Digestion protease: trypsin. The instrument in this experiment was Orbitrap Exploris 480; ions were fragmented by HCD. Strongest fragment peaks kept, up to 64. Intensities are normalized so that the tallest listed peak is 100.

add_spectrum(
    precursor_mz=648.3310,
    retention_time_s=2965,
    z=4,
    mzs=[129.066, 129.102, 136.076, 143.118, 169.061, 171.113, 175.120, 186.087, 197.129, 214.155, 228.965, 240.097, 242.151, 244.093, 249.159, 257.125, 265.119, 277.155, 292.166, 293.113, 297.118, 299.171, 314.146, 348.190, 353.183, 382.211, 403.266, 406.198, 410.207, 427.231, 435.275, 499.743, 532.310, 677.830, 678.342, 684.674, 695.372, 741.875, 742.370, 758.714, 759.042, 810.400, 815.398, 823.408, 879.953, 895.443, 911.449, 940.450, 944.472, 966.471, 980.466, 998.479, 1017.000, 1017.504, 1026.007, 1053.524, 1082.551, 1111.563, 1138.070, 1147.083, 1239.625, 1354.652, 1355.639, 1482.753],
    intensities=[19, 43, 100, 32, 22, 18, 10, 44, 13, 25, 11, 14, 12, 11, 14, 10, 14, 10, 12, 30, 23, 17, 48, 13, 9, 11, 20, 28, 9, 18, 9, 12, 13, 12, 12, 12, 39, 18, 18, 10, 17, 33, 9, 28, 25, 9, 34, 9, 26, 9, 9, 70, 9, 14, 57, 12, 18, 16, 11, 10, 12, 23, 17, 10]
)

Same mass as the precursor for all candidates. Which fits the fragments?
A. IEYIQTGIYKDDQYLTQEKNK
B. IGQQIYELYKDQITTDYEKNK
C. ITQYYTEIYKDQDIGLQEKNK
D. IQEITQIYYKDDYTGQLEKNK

Choice B (IGQQIYELYKDQITTDYEKNK). b and y ions matched: 2 for A, 17 for B, 1 for C and 3 for D.

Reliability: 99%
Peak labels: 129.102 = y1-H2O; 136.076 = Imm-Y; 143.118 = a2; 171.113 = b2; 186.087 = internal GQ; 214.155 = internal QI-CO; 242.151 = internal QI; 244.093 = internal DQ; 249.159 = internal IY-CO; 257.125 = internal QQ; 265.119 = internal YE-CO; 277.155 = internal IY; 292.166 = internal YK; 293.113 = internal YE; 299.171 = b3; 314.146 = internal GQQ; 406.198 = internal IYE; 410.207 = b4-NH3; 427.231 = b4; 499.743 = y8²⁺; 677.830 = y11²⁺; 741.875 = y12²⁺; 742.370 = y12²⁺ M+1; 815.398 = b20³⁺; 823.408 = y13²⁺; 879.953 = y14²⁺; 944.472 = y15²⁺; 980.466 = y8-H2O; 998.479 = y8; 1017.000 = y16-H2O²⁺; 1017.504 = y16-H2O²⁺ M+1; 1026.007 = y16²⁺; 1082.551 = y17²⁺; 1111.563 = y9; 1138.070 = y18-NH3²⁺; 1239.625 = y10; 1354.652 = y11; 1482.753 = y12